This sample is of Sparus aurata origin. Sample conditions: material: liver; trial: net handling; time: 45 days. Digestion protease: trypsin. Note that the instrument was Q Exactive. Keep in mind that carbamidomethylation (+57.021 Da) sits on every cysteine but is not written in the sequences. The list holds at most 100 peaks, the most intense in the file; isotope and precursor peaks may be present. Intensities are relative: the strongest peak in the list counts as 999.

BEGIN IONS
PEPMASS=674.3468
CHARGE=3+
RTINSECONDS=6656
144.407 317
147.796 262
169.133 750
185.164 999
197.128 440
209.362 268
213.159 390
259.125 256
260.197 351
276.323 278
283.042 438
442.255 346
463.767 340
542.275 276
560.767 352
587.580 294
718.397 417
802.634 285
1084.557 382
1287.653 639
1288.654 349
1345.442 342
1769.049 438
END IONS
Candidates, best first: {"VLSTM(+15.99)SVGFDHLSLEELK": "uncertain, 60%"}
Marked peaks: 185.164 is a2, 213.159 is b2, 260.197 is y2, 718.397 is y6, 1287.653 is y11, 1288.654 is y11 M+1